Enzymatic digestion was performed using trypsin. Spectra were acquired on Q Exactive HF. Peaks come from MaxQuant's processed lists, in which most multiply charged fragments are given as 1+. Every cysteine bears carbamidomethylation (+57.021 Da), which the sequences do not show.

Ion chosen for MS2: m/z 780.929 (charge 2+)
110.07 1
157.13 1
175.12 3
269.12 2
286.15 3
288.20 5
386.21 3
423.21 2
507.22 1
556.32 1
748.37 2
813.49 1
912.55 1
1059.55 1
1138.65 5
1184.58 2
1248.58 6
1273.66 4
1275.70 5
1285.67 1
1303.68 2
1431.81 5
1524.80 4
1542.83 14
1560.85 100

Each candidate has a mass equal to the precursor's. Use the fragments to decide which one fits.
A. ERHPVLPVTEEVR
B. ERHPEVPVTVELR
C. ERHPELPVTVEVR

B, peptide ERHPEVPVTVELR.

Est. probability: 0.99
Identified fragments: 175.12 -> y_1, 288.20 -> y_2, 813.49 -> y_7, 912.55 -> y_8, 1138.65 -> y_10, 1275.70 -> y_11, 1431.81 -> y_12, 286.15 -> b_2, 423.21 -> b_3, 748.37 -> b_6, 1273.66 -> b_11, 269.12 -> b_2-NH3, 1560.85 -> precursor, 110.07 -> immonium H